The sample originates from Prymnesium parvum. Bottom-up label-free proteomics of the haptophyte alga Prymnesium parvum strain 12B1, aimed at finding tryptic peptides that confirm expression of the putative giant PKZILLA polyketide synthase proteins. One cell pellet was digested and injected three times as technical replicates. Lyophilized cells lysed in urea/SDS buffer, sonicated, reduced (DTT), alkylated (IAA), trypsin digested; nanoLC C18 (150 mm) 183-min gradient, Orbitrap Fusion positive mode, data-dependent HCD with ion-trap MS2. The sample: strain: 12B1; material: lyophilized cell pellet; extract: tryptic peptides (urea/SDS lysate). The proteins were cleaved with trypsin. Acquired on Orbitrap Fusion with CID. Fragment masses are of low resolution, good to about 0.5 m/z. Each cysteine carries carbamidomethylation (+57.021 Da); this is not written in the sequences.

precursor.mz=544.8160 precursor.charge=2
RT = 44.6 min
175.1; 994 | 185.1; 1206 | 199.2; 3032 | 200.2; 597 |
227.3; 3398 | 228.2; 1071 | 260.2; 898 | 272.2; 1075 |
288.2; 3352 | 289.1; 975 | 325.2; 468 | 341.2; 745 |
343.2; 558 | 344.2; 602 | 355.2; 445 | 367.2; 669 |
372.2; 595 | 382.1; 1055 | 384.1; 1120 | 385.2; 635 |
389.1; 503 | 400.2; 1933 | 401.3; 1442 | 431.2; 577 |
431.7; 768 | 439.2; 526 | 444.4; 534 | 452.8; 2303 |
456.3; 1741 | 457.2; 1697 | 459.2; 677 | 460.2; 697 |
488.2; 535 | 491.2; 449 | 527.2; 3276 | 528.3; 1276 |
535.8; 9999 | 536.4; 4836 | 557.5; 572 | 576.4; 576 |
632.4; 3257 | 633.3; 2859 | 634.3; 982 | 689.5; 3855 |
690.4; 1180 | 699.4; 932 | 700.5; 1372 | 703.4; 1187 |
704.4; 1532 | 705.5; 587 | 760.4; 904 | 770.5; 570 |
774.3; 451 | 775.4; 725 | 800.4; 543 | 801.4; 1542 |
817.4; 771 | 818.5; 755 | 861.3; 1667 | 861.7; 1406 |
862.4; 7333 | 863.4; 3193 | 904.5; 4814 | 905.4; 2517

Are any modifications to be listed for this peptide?
No, nothing to report.

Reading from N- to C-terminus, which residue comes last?
Lysine [K].

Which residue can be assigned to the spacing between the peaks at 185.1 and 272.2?
The residue mass of serine (S) is 87.0, which matches the gap of 87.1.

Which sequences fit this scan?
{"LASGAGSTAILK": "near certain, 99%"}

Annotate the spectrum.
prec-18^2 535.8 | y10 904.5 | y7 689.5 | y6 632.4 | y10 iso1 905.4 | y10^2 452.8 | b5 400.2 | a10 801.4 | b2 185.1 | y7 iso1 690.4 | b3 272.2 | b5-18 382.1 | y8 760.4 | y2 260.2 | y9 817.4 | a5 372.2 | y9-17 800.4 | y4 444.4 | b6-18 439.2

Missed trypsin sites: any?
No site was missed.